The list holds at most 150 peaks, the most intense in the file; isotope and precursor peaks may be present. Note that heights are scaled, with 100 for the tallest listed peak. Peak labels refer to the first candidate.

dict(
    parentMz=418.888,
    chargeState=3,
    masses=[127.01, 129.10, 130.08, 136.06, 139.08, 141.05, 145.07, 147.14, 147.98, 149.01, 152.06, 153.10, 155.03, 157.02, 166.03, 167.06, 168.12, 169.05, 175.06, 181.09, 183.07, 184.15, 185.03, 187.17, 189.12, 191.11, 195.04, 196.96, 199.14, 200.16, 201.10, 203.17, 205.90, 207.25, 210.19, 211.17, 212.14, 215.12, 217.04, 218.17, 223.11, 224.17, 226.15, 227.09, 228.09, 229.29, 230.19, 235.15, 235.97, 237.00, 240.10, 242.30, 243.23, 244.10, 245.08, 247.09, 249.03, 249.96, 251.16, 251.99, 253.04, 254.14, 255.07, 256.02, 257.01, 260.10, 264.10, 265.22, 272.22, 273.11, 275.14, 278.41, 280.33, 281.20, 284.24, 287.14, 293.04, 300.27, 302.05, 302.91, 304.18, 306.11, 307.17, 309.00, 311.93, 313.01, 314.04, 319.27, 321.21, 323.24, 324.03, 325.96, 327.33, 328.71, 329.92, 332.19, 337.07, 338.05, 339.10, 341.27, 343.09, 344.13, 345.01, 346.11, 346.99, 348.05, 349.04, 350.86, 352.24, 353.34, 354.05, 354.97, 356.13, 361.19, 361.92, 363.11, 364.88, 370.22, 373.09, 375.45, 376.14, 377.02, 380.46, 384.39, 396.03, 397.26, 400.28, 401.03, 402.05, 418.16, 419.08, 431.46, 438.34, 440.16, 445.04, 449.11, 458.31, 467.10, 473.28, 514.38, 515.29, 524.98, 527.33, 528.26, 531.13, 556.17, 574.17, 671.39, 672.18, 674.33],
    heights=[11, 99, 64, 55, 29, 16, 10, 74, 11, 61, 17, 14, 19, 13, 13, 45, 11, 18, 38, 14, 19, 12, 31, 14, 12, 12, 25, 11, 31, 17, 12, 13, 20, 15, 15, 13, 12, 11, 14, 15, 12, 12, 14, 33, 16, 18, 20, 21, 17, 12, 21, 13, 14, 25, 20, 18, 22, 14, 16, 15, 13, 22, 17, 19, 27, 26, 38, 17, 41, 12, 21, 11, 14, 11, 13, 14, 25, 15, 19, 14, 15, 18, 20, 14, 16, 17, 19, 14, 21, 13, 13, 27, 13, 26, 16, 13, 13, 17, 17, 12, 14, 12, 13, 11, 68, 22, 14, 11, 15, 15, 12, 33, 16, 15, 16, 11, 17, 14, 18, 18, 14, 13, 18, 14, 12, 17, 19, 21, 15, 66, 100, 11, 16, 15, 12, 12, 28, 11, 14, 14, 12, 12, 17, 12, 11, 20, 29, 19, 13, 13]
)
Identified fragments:
y1 +K	147.14
y2 +L	260.10
y3 +T	361.19
y4 +P	458.31
y1-H2O or b2++	129.10
Plausible peptides:
1) KKPEFS[Phospho]PTLK, probability 99%
Modifications: phosphorylation on S6 | Explained intensity: 8% | From protein: Origin recognition complex subunit 6 (Orc6, Q9WUJ8) | Precursor neutral mass: 1253.642 Da | Order not fixed by the main ion series: K1-S6

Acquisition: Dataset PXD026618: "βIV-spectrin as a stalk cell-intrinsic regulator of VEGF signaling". Sample from Mus musculus. Cell lysates in-gel digested with trypsin or in-solution digested with sequential TiO2/Fe-NTA phosphopeptide enrichment (n=3 per group); nanoLC-ESI-MS/MS positive mode on Orbitrap Fusion Lumos; Mascot/Scaffold search, Progenesis label-free quantification. Experimental condition: material: endothelial cells; extract: phosphopeptide enrichment, TiO2. Instrument: Orbitrap Fusion Lumos. The fragment scans are low resolution (about ±0.5 m/z).